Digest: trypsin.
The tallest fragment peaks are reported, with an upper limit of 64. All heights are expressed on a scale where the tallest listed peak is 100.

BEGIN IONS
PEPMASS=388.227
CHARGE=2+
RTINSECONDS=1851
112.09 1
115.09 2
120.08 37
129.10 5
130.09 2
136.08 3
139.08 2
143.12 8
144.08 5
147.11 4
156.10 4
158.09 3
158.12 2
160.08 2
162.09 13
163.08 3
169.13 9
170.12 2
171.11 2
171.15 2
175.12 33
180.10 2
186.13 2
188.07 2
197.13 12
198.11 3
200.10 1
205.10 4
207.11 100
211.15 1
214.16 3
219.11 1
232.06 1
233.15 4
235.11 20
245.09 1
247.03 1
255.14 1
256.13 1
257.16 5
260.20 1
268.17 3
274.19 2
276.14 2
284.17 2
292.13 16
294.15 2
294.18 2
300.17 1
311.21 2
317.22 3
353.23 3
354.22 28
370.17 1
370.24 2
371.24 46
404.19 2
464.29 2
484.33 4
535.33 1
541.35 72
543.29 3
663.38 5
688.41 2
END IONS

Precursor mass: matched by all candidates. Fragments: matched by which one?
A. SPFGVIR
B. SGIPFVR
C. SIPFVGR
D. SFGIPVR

D, which is SFGIPVR. Per candidate, the matched b and y ions number 2 for A, 3 for B, 2 for C and 8 for D.

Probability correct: 99%
Identified fragments:
Imm-R-NH3: 112.09
Imm-F: 120.08
int(GI-CO): 143.12
y1-NH3: 158.09
int(PV-CO): 169.13
int(GI): 171.11
y1: 175.12
int(PV): 197.13
int(FG): 205.10
a2: 207.11
int(IP): 211.15
b2: 235.11
y2-NH3: 257.16
int(GIP): 268.17
y2: 274.19
b3: 292.13
y3-H2O: 353.23
y3-NH3: 354.22
y3: 371.24
y4: 484.33
y5: 541.35
y6: 688.41